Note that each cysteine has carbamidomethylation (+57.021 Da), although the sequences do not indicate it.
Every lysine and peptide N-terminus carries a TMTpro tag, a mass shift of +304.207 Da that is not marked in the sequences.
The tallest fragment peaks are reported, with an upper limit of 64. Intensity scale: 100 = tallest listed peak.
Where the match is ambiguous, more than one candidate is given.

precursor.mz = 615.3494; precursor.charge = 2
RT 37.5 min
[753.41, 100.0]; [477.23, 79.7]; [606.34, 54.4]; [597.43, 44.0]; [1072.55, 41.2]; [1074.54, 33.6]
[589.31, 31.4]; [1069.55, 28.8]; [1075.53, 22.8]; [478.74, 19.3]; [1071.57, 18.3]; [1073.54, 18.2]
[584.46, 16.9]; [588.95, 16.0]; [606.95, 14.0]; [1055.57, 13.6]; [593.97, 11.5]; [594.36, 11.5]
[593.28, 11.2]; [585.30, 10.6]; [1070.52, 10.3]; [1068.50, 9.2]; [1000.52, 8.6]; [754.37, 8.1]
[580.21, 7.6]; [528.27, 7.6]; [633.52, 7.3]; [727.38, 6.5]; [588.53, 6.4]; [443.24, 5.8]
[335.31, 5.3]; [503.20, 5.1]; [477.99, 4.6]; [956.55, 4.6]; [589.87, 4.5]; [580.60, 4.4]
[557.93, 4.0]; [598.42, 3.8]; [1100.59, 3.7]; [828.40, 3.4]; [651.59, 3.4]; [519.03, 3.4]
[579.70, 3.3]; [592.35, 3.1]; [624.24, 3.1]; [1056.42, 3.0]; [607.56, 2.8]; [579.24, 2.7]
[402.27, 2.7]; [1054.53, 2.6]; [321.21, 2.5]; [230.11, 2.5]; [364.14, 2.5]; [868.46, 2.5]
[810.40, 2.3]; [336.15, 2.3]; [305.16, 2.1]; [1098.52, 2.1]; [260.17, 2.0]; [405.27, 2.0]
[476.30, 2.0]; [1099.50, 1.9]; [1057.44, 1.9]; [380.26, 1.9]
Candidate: GDHITGAVR
Probability correct: 99%
Other possibilities: -
Cleavages seen: 6 of 8; Protein: Transcription termination factor Rho (rho, A0A291QGB5); Position in protein: 344-352; Species: Streptomyces formicae; Residues whose order the peaks leave open: H3-I4, G6-A7
Peak identities: {"y4": 402.27, "y5": 503.20, "y7": 753.41, "y8": 868.46, "b2": 477.23, "b4": 727.38, "b5": 828.40, "b7": 956.55, "b7++": 478.74, "b8": 1055.57, "b5-H2O": 810.40, "p-H2O++": 606.34, "y7 isotope": 754.37, "b8 isotope": 1056.42}

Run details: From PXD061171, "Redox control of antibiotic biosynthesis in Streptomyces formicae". The origin of the sample is Streptomyces formicae. Proteins were proteolysed with trypsin. MS2 spectra: CID, acquired on Orbitrap Eclipse. Fragment m/z values are accurate only to about 0.5.